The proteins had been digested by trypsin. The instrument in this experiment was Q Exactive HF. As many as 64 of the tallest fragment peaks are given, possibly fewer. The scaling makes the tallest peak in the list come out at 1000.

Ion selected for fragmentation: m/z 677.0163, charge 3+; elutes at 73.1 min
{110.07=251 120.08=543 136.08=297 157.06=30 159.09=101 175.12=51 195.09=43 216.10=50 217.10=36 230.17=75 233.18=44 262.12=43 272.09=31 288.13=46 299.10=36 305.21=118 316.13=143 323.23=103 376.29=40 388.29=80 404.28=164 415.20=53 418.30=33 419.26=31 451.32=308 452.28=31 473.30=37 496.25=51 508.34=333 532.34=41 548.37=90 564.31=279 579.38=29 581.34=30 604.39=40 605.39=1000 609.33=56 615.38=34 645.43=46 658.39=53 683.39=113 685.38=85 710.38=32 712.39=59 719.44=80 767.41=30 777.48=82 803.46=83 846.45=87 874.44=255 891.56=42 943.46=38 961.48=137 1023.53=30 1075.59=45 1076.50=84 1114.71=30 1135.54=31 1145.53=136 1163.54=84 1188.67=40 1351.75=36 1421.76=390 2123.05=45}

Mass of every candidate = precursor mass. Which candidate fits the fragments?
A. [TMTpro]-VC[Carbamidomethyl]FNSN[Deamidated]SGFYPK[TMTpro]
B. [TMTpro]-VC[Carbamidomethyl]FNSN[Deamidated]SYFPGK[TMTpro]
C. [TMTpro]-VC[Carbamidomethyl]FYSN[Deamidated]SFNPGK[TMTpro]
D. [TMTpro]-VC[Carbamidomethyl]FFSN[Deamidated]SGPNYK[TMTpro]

Choose C, [TMTpro]-VC[Carbamidomethyl]FYSN[Deamidated]SFNPGK[TMTpro]. How many b and y ions match? 4 for A, 5 for B, 10 for C and 3 for D.

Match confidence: confident
Ions assigned: 120.08: imm. F, 136.08: imm. Y, 262.12: int FN, 305.21: cleaved tag, 376.29: a1, 404.28: b1, 451.32: y1, 508.34: y2, 564.31: b2, 605.39: y3, 683.39: a3, 719.44: y4, 846.45: a4, 874.44: b4, 943.46: b5-H2O, 961.48: b5, 1076.50: b6, 1135.54: a7, 1145.53: b7-H2O, 1163.54: b7